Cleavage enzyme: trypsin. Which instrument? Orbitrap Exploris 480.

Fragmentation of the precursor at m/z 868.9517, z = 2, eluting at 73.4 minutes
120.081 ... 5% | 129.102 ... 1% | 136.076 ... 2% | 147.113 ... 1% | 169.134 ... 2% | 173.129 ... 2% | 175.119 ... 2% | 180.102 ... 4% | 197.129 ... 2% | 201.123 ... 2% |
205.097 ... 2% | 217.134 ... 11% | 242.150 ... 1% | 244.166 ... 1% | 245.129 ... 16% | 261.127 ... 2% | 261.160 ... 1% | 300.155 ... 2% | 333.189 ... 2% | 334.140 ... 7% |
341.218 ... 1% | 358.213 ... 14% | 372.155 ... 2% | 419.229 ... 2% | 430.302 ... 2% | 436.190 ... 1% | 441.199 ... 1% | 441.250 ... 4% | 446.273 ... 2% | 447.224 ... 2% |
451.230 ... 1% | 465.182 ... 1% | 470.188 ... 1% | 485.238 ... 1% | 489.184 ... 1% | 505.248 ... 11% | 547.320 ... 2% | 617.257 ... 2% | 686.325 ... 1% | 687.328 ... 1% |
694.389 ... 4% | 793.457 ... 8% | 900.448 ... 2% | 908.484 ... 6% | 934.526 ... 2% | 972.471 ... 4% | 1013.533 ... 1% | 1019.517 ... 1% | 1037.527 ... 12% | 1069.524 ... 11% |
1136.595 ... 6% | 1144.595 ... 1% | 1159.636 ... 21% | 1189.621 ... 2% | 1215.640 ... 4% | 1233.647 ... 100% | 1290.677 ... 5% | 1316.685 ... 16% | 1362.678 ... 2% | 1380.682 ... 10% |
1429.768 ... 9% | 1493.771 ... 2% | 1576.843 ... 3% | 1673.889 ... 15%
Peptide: FGEIMPQDEFIGLIK, probability 90%
Molecular formula: C81H125N17O23S | Precursor error: +1.9 ppm | Intensity explained: 14% | Cleavages seen: 7 of 14 | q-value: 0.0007 | Measured neutral mass: 1735.889 Da
Peak assignments: y10 at 1159.636 | b3 at 334.140 | y11 at 1290.677 | immonium F at 120.081 | b2 at 205.097 | y8 at 934.526 | b4 at 447.224 | a4 at 419.229 | y4 at 430.302 | y1-H2O at 129.102 | y1 at 147.113